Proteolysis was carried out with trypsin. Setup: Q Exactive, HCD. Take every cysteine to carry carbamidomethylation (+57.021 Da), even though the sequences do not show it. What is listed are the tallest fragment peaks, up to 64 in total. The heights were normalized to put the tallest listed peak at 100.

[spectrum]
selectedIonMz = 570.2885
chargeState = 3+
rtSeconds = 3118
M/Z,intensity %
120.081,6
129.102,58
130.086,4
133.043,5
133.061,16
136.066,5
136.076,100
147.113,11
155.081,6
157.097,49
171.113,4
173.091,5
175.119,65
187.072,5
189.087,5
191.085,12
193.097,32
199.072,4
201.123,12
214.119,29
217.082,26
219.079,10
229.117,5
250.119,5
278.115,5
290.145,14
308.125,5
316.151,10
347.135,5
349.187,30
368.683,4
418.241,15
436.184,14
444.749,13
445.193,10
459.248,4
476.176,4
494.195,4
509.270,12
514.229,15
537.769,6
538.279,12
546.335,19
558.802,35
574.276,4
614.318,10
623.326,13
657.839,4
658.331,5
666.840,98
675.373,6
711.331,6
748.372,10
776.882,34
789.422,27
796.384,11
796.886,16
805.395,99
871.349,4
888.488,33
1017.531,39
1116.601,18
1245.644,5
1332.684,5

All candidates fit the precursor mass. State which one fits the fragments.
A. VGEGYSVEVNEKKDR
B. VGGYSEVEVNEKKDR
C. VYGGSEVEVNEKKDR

Selected: B, VGGYSEVEVNEKKDR.

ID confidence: 99%
Labelled peaks: 129.10: a2, 136.08: imm Y, 157.10: b2, 175.12: y1, 189.09: internal-SE-CO, 199.07: internal-SE-H2O, 201.12: internal-EV-CO, 214.12: b3, 217.08: internal-SE, 229.12: internal-EV, 278.12: internal-GGY, 290.15: y2, 308.13: internal-GYS, 316.15: internal-SEV, 418.24: y3, 444.75: y7^2+, 445.19: internal-SEVE, 509.27: y8^2+, 546.34: y4, 558.80: y9^2+, 614.32: y10-H2O^2+, 623.33: y10^2+, 657.84: y11-H2O^2+, 658.33: y11-NH3^2+, 666.84: y11^2+, 675.37: y5, 748.37: y12^2+, 776.88: y13^2+, 789.42: y6, 796.38: y14-H2O^2+, 796.89: y14-NH3^2+, 805.40: y14^2+, 888.49: y7, 1017.53: y8, 1116.60: y9, 1245.64: y10, 1332.68: y11